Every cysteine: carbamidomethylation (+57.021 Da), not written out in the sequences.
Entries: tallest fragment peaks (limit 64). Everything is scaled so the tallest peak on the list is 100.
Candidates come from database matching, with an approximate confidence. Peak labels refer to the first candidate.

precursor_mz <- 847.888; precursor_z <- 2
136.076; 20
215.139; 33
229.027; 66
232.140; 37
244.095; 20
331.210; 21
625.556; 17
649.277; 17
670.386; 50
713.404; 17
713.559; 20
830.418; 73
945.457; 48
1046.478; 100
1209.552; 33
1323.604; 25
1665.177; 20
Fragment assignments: y2 +GR = 232.140; y3 +V = 331.210; y6 +PEL = 670.386; y7 +C = 830.418; y8 +D = 945.457; y9 +T = 1046.478; y10 +Y = 1209.552; y11 +N = 1323.604; b5 = 649.277; a2 = 215.139; int EN = 244.095; imm(Y) = 136.076
Possible identities:
  ELENYTDCPELVGR (99%)
Chemical formula: C71H111N19O27S | Monoisotopic mass: 1693.7618 Da | Intensity explained: 77% | Bonds covered: 8 of 13 | From protein: Guanine nucleotide exchange factor DBS (MCF2L, O15068) | Organism: Homo sapiens | Neutral mass: 1693.761 Da

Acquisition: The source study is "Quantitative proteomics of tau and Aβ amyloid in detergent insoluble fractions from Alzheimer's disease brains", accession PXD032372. Derived from Homo sapiens. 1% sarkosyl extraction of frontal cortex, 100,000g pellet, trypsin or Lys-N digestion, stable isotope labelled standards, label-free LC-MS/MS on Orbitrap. Sample conditions: material: frontal cortex; clinical group: Alzheimer's disease. The proteins had been digested by trypsin. These are HCD spectra acquired on Orbitrap Eclipse.